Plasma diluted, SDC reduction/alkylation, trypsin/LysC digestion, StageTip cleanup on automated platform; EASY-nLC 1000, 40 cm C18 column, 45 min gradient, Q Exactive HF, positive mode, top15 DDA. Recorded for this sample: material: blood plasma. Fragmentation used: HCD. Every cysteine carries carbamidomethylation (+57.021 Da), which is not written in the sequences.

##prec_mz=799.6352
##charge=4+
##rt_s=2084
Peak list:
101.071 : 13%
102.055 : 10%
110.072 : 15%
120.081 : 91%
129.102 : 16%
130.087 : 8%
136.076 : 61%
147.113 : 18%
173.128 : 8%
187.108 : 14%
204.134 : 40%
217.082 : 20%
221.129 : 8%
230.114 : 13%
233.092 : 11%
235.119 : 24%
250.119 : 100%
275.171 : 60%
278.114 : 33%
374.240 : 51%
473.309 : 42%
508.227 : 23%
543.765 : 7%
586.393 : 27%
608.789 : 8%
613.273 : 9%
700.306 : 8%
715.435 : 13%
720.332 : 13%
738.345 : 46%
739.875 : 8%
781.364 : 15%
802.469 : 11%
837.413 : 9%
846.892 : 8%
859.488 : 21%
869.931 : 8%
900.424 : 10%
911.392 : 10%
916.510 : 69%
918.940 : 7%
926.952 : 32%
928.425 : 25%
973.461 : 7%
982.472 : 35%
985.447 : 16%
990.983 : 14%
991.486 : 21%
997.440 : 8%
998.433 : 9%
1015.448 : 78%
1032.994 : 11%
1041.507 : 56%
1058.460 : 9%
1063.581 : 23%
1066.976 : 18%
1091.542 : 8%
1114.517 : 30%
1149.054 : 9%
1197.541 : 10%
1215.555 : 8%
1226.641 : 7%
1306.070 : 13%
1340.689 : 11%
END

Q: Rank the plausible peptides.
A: NYPHTSVTDVTQNNFHNYFGGSEIVVAGK, probability 0.99

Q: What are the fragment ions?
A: 147.11 = y1, 204.13 = y2, 275.17 = y3, 374.24 = y4, 473.31 = y5, 586.39 = y6, 715.44 = y7, 802.47 = y8, 859.49 = y9, 916.51 = y10, 1063.58 = y11, 1226.64 = y12, 1340.69 = y13, 869.93 = y16++, 926.95 = y17++, 990.98 = y18++, 1041.51 = y19++, 278.11 = b2, 613.27 = b5, 700.31 = b6, 900.42 = b8, 1015.45 = b9, 508.23 = b9++, 1114.52 = b10, 1215.56 = b11, 928.43 = b16++, 985.45 = b17++, 1066.98 = b18++, 1197.54 = b21++, 129.10 = y1-H2O, 130.09 = y1-NH3, 187.11 = y2-NH3, 982.47 = y18-NH3++, 1032.99 = y19-NH3++, 781.36 = b7-H2O, 997.44 = b9-H2O, 720.33 = b13-H2O++, 1058.46 = b18-NH3++, 250.12 = a2, 217.08 = internal-TD, 230.11 = internal-TQ, 235.12 = internal-PH, 101.07 = imm Q, 102.06 = imm E, 110.07 = imm H, 120.08 = imm F, 136.08 = imm Y, 991.49 = y18++ 13C

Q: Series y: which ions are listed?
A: y1, y2, y3, y4, y5, y6, y7, y8, y9, y10, y11, y12, y13, y16, y17, y18 and y19.

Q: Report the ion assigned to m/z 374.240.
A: m/z 374.240 is assigned as y4, that is, the last 4 residues (VAGK), charge 1+.